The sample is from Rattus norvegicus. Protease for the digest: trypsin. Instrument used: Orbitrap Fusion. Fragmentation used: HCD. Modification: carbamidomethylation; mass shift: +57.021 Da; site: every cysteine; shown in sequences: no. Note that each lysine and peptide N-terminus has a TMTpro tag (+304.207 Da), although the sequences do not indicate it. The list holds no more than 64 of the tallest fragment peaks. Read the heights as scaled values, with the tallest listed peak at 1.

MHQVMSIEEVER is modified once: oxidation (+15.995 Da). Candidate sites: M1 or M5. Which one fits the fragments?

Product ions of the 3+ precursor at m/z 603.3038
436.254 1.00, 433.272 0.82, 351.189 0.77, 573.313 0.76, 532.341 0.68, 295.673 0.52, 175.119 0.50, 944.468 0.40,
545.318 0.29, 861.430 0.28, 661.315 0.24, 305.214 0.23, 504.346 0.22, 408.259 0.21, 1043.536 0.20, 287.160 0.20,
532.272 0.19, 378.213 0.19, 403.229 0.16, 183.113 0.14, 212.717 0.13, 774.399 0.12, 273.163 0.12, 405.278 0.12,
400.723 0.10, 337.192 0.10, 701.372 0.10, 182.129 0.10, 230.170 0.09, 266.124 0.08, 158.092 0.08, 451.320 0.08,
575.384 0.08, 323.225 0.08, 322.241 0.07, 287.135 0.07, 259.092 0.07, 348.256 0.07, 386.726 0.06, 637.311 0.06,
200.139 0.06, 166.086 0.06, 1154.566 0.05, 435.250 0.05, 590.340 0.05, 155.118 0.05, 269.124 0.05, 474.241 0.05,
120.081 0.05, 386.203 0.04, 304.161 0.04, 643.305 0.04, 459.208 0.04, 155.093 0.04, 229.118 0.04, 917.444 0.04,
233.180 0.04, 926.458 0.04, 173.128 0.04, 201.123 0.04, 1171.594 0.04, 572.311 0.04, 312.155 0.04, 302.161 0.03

The modification must be on M5, not on M1, to fit b3(2+) at 351.189, b1 at 436.254 and b2 at 573.313. The modification sits at M5, so the peptide is MHQVM[+15.9949]SIEEVER.

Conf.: 0.99
Marked peaks: b1 (436.254), b3(2+) (351.189), b2 (573.313), y1 (175.119), y8-CH4SO (944.468), a2 (545.318), y7 (861.430), y5 (661.315), tag ion (305.214), a1 (408.259), y9-CH4SO (1043.536), b2(2+) (287.160), y4 (532.272), y3 (403.229), internal SI-H2O (183.113), y6 (774.399), b4(2+) (400.723), b3 (701.372), internal HQ (266.124), y1-NH3 (158.092), y2-NH3 (287.135), internal EE (259.092), b5(2+) (474.241), y3-NH3 (386.203), y2 (304.161), y5-H2O (643.305), internal SIEE (459.208), internal EV (229.118), internal SI-CO (173.128), internal SI (201.123), y10-CH4SO (1171.594)